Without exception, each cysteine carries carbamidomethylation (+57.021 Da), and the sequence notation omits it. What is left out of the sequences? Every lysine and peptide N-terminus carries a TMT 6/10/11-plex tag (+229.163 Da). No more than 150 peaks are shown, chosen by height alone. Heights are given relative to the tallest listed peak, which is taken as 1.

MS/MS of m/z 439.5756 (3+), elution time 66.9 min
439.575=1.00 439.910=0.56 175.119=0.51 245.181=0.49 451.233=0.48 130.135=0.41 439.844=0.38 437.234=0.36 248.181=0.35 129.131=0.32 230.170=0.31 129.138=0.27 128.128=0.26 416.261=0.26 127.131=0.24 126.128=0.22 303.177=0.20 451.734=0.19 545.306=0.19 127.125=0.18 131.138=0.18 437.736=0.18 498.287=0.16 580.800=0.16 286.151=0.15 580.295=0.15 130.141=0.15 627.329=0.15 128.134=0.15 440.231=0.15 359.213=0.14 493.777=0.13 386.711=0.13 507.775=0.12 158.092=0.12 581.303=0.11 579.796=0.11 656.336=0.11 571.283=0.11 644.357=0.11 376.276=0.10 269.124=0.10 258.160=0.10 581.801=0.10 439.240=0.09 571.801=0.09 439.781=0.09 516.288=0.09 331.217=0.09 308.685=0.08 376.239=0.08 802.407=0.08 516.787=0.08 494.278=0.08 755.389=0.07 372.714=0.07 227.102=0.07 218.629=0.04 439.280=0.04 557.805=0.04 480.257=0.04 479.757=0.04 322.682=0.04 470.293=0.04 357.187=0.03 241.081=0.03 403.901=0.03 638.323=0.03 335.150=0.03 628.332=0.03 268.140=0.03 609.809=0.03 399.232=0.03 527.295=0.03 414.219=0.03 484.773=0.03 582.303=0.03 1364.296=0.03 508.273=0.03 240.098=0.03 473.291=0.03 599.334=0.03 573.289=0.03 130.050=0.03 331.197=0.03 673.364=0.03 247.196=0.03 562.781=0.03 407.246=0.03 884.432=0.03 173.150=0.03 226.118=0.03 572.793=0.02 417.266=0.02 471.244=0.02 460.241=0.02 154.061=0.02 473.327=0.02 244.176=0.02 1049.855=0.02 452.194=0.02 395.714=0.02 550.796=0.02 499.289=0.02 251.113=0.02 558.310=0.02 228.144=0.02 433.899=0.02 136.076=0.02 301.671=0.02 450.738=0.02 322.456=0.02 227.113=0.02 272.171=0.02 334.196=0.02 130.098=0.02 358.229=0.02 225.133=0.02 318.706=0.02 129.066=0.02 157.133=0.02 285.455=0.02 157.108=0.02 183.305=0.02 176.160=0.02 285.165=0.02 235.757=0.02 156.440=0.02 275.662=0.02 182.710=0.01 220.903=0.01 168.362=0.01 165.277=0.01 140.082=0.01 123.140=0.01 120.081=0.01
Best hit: EREQELQR - confident
Elemental formula: C51[13C]4H94N17[15N]O19
Cleavages seen: 7 of 7
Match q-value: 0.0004
Observed mass: 1315.705 Da
Ions assigned: 126.128 (reporter ion), 127.125 (reporter ion), 127.131 (reporter ion), 128.128 (reporter ion), 128.134 (reporter ion), 129.131 (reporter ion), 129.138 (reporter ion), 130.135 (reporter ion), 130.141 (reporter ion), 131.138 (reporter ion), 157.108 (y1-H2O+), 158.092 (y1-NH3+), 175.119 (y1+), 230.170 (cleaved tag), 258.160 (b2++), 268.140 (y6+++), 285.165 (y2-H2O+), 286.151 (y2-NH3+), 303.177 (y2+), 322.682 (b3++), 331.217 (a1+), 359.213 (b1+), 386.711 (b4++), 399.232 (y3-NH3+), 416.261 (y3+), 417.266 (y3+ isotope), 433.899 (precursor-NH3+++), 439.575 (precursor+++), 439.910 (precursor+++ isotope), 451.233 (b5++), 451.734 (b5++ isotope), 471.244 (y7-NH3++), 479.757 (y7++), 480.257 (y7++ isotope), 498.287 (b2-NH3+), 499.289 (b2-NH3+ isotope), 507.775 (b6++), 508.273 (b6++ isotope), 527.295 (y4-H2O+), 545.306 (y4+), 571.801 (b7++), 627.329 (b3-NH3+), 628.332 (b3-NH3+ isotope), 644.357 (b3+), 656.336 (y5-NH3+), 673.364 (y5+), 755.389 (b4-NH3+), 802.407 (y6+), 884.432 (b5-NH3+)

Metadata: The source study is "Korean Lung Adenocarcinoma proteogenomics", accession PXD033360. Derived from Homo sapiens. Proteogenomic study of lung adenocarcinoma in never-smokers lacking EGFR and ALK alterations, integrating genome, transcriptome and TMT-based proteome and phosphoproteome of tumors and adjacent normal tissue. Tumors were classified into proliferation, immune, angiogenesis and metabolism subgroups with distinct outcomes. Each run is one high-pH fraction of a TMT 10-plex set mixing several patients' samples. Peptides were produced with trypsin as the protease. Measured on Q Exactive (HCD).